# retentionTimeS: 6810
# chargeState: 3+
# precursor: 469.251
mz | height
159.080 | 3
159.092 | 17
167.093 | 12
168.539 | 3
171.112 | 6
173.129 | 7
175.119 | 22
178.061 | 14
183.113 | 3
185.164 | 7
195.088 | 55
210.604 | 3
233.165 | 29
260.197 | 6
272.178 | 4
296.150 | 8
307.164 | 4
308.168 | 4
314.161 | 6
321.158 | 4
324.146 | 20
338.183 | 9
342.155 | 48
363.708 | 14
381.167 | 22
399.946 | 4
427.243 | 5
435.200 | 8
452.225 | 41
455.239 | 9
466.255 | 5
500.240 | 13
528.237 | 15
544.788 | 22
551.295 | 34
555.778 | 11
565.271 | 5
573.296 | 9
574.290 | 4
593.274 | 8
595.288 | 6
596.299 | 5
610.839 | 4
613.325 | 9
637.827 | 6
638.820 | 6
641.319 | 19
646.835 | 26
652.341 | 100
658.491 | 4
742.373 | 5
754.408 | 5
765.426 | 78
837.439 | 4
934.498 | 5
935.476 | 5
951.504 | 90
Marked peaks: 175.12 [y1], 338.18 [y2], 452.23 [y3], 551.30 [y4], 652.34 [y5], 765.43 [y6], 951.50 [y7], 544.79 [y8^2], 573.30 [y9^2], 646.84 [y10^2], 455.24 [b4], 641.32 [b5], 321.16 [b5^2], 754.41 [b6], 435.20 [y3-NH3], 637.83 [y10-H2O^2], 837.44 [b7-H2O], 233.17 [a2], 427.24 [a4], 613.33 [a5], 167.09 [GH-CO internal], 195.09 [GH internal], 296.15 [HW-CO internal], 324.15 [HW internal], 342.16 [FGH internal], 381.17 [GHW internal], 528.24 [FGHW internal], 159.09 [immonium W]
ID: LFGHWITVNYR - near certain
Modified residues: none; Formula: C68H96N18O15; Protein: GDP-mannose 4,6-dehydratase (rfbD, O67175); Location: 156-166; Residues the ladder does not order: none

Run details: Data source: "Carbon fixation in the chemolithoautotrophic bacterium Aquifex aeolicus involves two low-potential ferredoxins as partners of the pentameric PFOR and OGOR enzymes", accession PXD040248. The sample originates from Aquifex aeolicus. The sample: strain: VF5; material: cells; medium: SME mineral medium with H2/CO2 and thiosulfate; time: late exponential phase; extract: soluble fraction. Protein digestion was performed with trypsin. The peptide ions were fragmented by HCD; the mass spectrometer was Q Exactive.